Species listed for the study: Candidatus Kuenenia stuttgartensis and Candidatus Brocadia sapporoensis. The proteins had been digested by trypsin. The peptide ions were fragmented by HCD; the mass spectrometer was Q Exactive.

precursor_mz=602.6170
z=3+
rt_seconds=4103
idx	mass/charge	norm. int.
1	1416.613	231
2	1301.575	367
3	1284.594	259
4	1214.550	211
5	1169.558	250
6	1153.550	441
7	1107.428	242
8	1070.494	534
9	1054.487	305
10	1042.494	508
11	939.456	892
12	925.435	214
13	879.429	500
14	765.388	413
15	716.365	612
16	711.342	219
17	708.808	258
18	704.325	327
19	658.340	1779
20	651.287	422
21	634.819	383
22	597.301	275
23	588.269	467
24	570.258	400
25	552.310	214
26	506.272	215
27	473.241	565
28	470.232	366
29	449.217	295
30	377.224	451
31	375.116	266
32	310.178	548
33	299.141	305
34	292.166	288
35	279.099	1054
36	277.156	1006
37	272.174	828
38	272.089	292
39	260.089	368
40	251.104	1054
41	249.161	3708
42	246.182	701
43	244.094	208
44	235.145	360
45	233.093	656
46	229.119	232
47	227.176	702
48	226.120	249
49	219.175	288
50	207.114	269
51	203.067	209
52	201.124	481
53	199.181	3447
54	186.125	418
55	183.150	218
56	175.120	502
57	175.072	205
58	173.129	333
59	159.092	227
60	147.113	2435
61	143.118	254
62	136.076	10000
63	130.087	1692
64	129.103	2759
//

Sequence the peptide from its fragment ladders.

A precursor at m/z 602.6170 with charge 3+ means a neutral mass of 1804.829 Da.

y ions: C-terminus first, starting mass water plus a proton (19.018):
y1 147.113: +128.095 = K
y2 310.178: +163.065 = Y
y3 473.241: +163.063 = Y
y4 588.269: +115.028 = D
y5 716.365: +128.096 = K
y6 879.429: +163.064 = Y
y7 1042.494: +163.065 = Y
y9 1214.550: +172.056 = a gap (could be D + G, in either order)
y10 1301.575: +87.025 = S
y11 1416.613: +115.038 = D
Delta mass, final y ion to intact peptide (MH+): 389.22 = an unread stretch

Putting the steps together: [gap 389.22]DS[gap 172.056]YYKDYYK. This is not a full sequence.

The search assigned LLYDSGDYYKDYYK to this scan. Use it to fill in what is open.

389.22 Da is LLY, whose residues add up to 389.231.
172.056 Da is GD, whose residues add up to 172.048.
Its calculated mass is 1804.820 Da, and the precursor gives 1804.829.

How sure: 0.99
Explained peaks:
147.113  y1+
310.178  y2+
473.241  y3+
588.269  y4+
716.365  y5+
879.429  y6+
1042.494  y7+
1214.550  y9+
1301.575  y10+
651.287  y10++
1416.613  y11+
708.808  y11++
227.176  b2+
129.103  y1-H2O+
130.087  y1-NH3+
292.166  y2-H2O+
570.258  y4-H2O+
199.181  a2+
175.072  internal-DS-CO
203.067  internal-DS
249.161  internal-LY-CO
251.104  internal-YD-CO
260.089  internal-DSG
277.156  internal-LY
279.099  internal-YD
375.116  internal-DSGD
136.076  imm(Y)